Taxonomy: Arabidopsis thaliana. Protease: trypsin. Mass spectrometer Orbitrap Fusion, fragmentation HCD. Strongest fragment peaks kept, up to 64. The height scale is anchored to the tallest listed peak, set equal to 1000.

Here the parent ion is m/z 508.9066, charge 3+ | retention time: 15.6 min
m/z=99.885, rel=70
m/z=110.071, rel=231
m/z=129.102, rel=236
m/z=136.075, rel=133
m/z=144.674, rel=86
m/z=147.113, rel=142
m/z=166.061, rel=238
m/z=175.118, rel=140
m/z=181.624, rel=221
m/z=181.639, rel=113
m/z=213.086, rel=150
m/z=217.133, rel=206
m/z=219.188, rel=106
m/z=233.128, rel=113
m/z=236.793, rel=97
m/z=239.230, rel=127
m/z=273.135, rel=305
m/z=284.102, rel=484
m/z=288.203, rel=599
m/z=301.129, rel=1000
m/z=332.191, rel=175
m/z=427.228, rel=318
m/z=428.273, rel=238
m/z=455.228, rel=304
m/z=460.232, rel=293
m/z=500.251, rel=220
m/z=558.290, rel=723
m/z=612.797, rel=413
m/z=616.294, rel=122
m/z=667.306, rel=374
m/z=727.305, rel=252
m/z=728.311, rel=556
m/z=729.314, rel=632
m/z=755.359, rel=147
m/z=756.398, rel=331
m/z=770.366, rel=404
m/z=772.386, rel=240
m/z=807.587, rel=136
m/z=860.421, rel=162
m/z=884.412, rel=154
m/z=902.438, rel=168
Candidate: YHPDKNPDPEANK
Estimated probability: 0.99
PTMs: none | Chemical formula: C66H97N19O23 | Calculated mass: 1523.7005 Da | Error: -1.6 ppm | Intensity explained: 41% | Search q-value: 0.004 | Peptide ends: one end was not made by the enzyme
Fragment ions:
301.129 b2
558.290 y5
612.797 y11²⁺
770.366 y7
667.306 int. PDKNPD
273.135 a2
455.228 int. PDKN
129.102 y1-H2O
110.071 Imm-H
332.191 y3
884.412 y8
147.113 y1
136.075 Imm-Y